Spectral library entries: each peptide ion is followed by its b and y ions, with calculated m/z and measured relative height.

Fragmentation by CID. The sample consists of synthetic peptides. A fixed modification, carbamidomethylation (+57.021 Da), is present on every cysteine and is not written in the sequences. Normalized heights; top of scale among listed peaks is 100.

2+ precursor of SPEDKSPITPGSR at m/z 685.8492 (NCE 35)
314.135 9 b3
315.682 2 y6^2
416.225 38 y4
429.162 30 b4
471.772 9 y9^2
517.273 17 y5
529.285 15 y10^2
557.257 37 b5
593.807 13 y11^2
598.793 2 b12^2
630.357 6 y6
642.333 15 y12^2
644.289 40 b6
727.410 100 y7
814.442 81 y8
854.425 9 b8
942.537 19 y9
955.473 19 b9
1057.564 15 y10
1186.606 3 y11
1196.579 1 b12

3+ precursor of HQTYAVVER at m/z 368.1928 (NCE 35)
175.119 2 y1
202.119 16 y3^2
251.653 58 y4^2
266.125 18 b2
287.171 16 y5^2
301.140 35 b5^2
304.162 25 y2
350.674 77 b6^2
400.208 24 b7^2
403.230 100 y3
464.730 2 b8^2
502.298 36 y4
530.236 21 b4
573.336 15 y5
601.273 65 b5
700.341 14 b6

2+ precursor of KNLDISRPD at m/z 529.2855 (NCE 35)
231.098 11 y2
243.145 4 b2
294.161 1 y5^2
356.229 4 b3
387.199 4 y3
408.217 2 y7^2
414.240 5 b7^2
462.767 6 b8^2
471.256 26 b4
474.231 27 y4
584.340 8 b5
587.315 46 y5
671.372 2 b6
702.342 43 y6
815.426 49 y7
827.473 14 b7
929.469 100 y8

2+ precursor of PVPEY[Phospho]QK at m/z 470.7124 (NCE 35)
197.128 23 b2
372.652 23 y5^2
422.186 1 y6^2
423.224 1 b4
518.201 1 y3
647.244 2 y4
744.296 100 y5

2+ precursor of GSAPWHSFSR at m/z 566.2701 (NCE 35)
262.151 2 y2
313.151 1 b4
317.159 2 y5^2
409.219 3 y3
410.198 3 y6^2
435.698 1 b8^2
458.725 100 y7^2
479.214 2 b9^2
494.243 22 y8^2
496.251 14 y4
499.230 2 b5
537.759 54 y9^2
633.310 15 y5
636.289 5 b6
723.321 2 b7
819.390 6 y6
870.389 2 b8
916.442 15 y7
957.421 1 b9

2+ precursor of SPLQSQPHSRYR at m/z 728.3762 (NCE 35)
298.176 40 b3
338.182 47 y2
408.217 20 y6^2
426.235 60 b4
494.283 13 y3
513.267 33 b5
515.763 33 y8^2
559.789 13 b10^2
579.792 60 y9^2
581.315 20 y4
636.334 67 y10^2
641.325 87 b6
684.860 53 y11^2
718.374 13 y5
815.427 100 y6
875.437 53 b8
943.486 27 y7
962.469 13 b9
1030.518 27 y8
1118.570 27 b10
1158.576 13 y9
1281.633 73 b11

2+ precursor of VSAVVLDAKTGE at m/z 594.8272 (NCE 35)
187.108 3 b2
205.082 4 y2
258.145 12 b3
306.130 10 y3
357.213 40 b4
416.724 3 y8^2
434.225 24 y4
442.266 2 b9^2
456.282 35 b5
466.258 1 y9^2
492.790 1 b10^2
501.777 3 y10^2
505.262 27 y5
521.301 4 b11^2
545.293 38 y11^2
569.366 32 b6
620.289 72 y6
684.393 17 b7
733.373 100 y7
755.430 18 b8
832.441 86 y8
883.525 18 b9
931.509 10 y9
984.572 13 b10
1002.547 9 y10
1041.594 7 b11
1089.579 2 y11

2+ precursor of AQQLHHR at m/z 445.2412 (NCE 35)
175.119 54 y1
200.103 43 b2
312.178 100 y2
328.162 36 b3
345.693 36 y5^2
409.723 18 y6^2
449.237 7 y3
562.321 68 y4
578.305 61 b5
690.379 96 y5
715.363 54 b6

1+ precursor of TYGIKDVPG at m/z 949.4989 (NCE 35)
435.224 2 b4
515.282 1 y5
563.319 2 b5
678.346 4 b6
777.414 100 b7
874.467 2 b8

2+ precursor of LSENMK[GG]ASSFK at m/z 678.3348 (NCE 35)
201.123 1 b2
294.181 8 y2
330.166 2 b3
381.213 21 y3
444.209 5 b4
444.716 2 b7^2
456.734 3 y7^2
468.245 44 y4
488.232 2 b8^2
513.755 12 y8^2
539.282 56 y5
575.249 11 b5
578.277 21 y9^2
605.282 1 b10^2
621.793 100 y10^2
781.420 47 y6
817.387 19 b6
888.424 20 b7
912.461 21 y7
975.456 12 b8
1026.504 26 y8
1062.488 5 b9
1155.546 9 y9
1209.557 8 b10
1242.578 2 y10